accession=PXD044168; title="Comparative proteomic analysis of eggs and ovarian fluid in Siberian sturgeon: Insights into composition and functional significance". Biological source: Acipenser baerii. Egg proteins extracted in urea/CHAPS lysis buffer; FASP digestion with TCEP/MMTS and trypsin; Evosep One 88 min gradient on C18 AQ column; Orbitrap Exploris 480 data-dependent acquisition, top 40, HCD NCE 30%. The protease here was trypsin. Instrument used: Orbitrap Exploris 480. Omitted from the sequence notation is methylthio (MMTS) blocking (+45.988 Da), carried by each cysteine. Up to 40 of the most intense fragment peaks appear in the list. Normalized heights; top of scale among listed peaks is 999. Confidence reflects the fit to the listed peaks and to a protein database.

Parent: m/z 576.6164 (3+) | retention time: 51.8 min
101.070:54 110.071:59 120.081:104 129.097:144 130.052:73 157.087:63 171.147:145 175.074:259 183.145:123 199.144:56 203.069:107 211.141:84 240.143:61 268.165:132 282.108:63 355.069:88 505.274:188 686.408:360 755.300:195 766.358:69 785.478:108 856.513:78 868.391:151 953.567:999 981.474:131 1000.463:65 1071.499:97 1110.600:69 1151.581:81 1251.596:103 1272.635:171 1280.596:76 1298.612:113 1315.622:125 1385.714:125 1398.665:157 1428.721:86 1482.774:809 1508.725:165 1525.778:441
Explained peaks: 755.300: y6+ | 868.391: y7+ +I | 981.474: y8+ +I | 1315.622: y10+ +YK(+43.01) | 1428.721: y11+ +L | 1525.778: y12+ +P | 203.069: b2+ +DS | 1298.612: y10-NH3+ | 1508.725: y12-NH3+ | 282.108: b3-H2O+ | 175.074: a2+ | 101.070: immonium Q | 110.071: immonium H
Matches:
1. DSPLYK(+43.01)IIGQHHCK (confidence 30%)